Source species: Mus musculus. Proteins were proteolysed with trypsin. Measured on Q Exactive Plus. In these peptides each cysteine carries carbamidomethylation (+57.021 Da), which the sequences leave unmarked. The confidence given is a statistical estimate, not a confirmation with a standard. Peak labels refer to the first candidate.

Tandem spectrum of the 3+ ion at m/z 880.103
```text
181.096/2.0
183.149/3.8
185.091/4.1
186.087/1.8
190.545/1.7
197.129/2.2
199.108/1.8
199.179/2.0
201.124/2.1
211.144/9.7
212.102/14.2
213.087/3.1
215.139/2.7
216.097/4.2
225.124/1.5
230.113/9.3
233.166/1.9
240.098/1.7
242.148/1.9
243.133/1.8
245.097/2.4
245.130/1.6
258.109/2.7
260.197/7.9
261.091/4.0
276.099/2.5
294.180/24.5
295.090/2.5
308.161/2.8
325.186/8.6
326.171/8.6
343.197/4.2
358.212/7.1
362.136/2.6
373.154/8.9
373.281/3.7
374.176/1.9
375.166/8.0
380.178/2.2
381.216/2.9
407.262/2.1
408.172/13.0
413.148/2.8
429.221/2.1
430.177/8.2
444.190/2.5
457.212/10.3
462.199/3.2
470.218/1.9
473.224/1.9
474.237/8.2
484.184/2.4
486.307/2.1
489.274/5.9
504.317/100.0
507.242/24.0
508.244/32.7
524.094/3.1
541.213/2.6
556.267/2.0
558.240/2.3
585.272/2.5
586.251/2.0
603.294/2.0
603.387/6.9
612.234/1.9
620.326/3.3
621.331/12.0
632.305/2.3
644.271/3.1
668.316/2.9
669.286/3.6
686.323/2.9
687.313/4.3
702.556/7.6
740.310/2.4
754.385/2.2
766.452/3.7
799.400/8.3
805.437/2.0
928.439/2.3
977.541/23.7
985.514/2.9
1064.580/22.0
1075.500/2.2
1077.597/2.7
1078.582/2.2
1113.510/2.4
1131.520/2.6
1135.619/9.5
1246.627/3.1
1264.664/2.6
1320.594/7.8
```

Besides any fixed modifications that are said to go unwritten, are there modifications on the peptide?
Yes. To be listed: oxidation on M12.

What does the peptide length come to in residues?
23 residues long.

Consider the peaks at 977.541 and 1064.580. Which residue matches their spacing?
The separation is 87.039, consistent with serine (S) at residue mass 87.032.

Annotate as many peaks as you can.
| m/z | ion |
|---|---|
| 504.317 | y4 |
| 294.180 | y2 |
| 977.541 | y8 |
| 1064.580 | y9 |
| 212.102 | b2-H2O |
| 457.212 | b4-NH3 |
| 211.144 | internal PI |
| 1135.619 | y10 |
| 230.113 | b2 |
| 373.154 | internal PM(ox)Q |
| 325.186 | b3-H2O |
| 326.171 | b3-NH3 |
| 799.400 | b7-H2O |
| 474.237 | b4 |
| 430.177 | internal QGPM(ox) |
| 375.166 | internal PNY |
| 358.212 | internal PIF |
| 603.387 | y5 |
| 489.274 | y8 2+ |
| 687.313 | b6-NH3 |
| 343.197 | b3 |
| 185.091 | internal SP |
| 261.091 | internal ME |
| 183.149 | internal PI-CO |
| 766.452 | y6 |
| 462.199 | internal SPNY |
| 213.087 | b2-NH3 |
| 1246.627 | y11-NH3 |
| 686.323 | b6-H2O |
| 215.139 | internal TI |
| 258.109 | internal EQ |
| 1131.520 | b10 |
| 362.136 | internal MET |
| 276.099 | internal M(ox)Q |
| 585.272 | b5-H2O |
| 444.190 | internal PM(ox)QA |
| 1113.510 | b10-H2O |
| 245.097 | internal PM(ox) |
| 928.439 | b8-H2O |
| 197.129 | internal VP |
| 754.385 | y13 2+ |
| 486.307 | y4-H2O |
| 407.262 | y3 |
| 586.251 | b5-NH3 |
| 473.224 | internal ETLE |
| 374.176 | internal IME |
| 243.133 | internal LE |
| 186.087 | internal QG |
| 240.098 | internal EQ-H2O |
| 245.130 | internal IM |
| 225.124 | internal LE-H2O |

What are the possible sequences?
1. QTIMETLEQGPM(ox)QASPNYVPIFK (confident)

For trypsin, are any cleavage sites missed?
Missed cleavages: none.

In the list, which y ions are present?
y2, y3, y4, y5, y6, y8, y9, y10 and y13.

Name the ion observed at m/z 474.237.
The ion at m/z 474.237 is b4, corresponding to the first 4 residues (QTIM), charge 1+.

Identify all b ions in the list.
b2, b3, b4 and b10.